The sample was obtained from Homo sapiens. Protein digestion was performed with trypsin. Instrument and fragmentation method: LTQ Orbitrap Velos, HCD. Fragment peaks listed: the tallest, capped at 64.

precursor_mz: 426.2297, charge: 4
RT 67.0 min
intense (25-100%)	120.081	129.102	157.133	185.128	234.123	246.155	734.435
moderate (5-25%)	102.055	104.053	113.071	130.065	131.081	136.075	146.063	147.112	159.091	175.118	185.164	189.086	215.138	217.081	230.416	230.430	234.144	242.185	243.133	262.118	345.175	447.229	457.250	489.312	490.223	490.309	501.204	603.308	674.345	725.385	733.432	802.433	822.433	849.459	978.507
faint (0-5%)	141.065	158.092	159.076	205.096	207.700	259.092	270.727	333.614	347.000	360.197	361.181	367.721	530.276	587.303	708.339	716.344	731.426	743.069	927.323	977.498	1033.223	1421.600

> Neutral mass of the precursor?
Taking the proton mass 1.00728 off the m/z and then multiplying by 4 gives 1700.890 Da.

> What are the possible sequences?
1. ASELKEEIKALEDAR 99%

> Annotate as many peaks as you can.
immonium E 102.055, a2 131.081, b2-H2O 141.065, y1-NH3 158.092, b2 159.076, y1 175.118, y2 246.155, y3 361.181, y4 490.223, y10²⁺ 587.303, y5 603.308, y6 674.345, y7 802.433